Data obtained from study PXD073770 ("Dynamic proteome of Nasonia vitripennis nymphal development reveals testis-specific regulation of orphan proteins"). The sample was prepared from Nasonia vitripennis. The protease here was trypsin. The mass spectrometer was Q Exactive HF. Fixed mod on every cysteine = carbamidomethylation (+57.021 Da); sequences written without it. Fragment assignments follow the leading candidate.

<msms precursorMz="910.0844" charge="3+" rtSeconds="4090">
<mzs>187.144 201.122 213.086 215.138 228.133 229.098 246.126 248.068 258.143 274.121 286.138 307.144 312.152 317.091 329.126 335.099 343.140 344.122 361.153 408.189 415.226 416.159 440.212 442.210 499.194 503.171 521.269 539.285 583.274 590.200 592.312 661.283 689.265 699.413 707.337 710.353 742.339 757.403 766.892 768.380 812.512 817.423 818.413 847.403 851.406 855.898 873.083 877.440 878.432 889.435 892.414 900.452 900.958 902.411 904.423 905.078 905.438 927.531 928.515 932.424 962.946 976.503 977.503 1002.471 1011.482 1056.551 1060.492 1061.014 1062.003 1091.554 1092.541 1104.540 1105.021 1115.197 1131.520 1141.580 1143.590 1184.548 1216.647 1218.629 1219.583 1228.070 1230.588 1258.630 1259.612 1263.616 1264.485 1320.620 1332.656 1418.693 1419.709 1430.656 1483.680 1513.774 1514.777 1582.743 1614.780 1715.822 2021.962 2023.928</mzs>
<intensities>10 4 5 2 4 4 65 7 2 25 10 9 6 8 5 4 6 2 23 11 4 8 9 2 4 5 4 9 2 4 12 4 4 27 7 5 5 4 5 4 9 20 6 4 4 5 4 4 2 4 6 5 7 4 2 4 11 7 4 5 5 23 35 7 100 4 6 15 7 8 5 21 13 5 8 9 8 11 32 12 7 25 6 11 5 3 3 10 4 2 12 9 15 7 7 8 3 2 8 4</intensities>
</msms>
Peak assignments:
| m/z | ion |
|---|---|
| 187.14 | internal LT-CO |
| 201.12 | internal LS |
| 213.09 | internal PD |
| 215.14 | internal LT |
| 228.13 | internal VQ |
| 246.13 | a2 |
| 248.07 | internal SC |
| 274.12 | b2 |
| 307.14 | y2 |
| 312.15 | internal VPD |
| 317.09 | internal SCS-H2O |
| 335.10 | internal SCS |
| 343.14 | b3-H2O |
| 361.15 | b3 |
| 408.19 | y3 |
| 440.21 | internal PDVQ |
| 503.17 | b4-H2O |
| 521.27 | y4 |
| 539.29 | internal PDVQV |
| 590.20 | b5-H2O |
| 592.31 | y5 |
| 689.27 | b6-H2O |
| 707.34 | y6 |
| 742.34 | y13++ |
| 847.40 | y15-NH3++ |
| 855.90 | y15++ |
| 904.42 | prec-NH3+++ |
| 905.44 | y16++ |
| 962.95 | y17++ |
| 1002.47 | y18-H2O++ |
| 1011.48 | y18++ |
| 1061.01 | y19++ |
| 1091.55 | y9 |
| 1104.54 | y20++ |
| 1184.55 | y21++ |
| 1228.07 | y22++ |
| 1263.62 | y11 |
| 1320.62 | y12 |
| 1483.68 | y13 |
| 1582.74 | y14 |
| 2021.96 | y18 |
Plausible peptides:
* CLSCSVPDVQVYGGDDRIDALTCK, 0.99
PTMs: only the fixed ones | Formula: C112H182N32O41S3 | Calculated mass: 2727.2302 Da | Precursor error: +0.4 ppm | Bond coverage: 18 of 23 | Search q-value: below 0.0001 | Source protein: hydroxyacylglutathione hydrolase (100118152, A0A7M7G347) | Precursor neutral mass: 2727.231 Da | Residues whose order the peaks leave open: C1-L2, G14-D15, D16-I18, C23-K24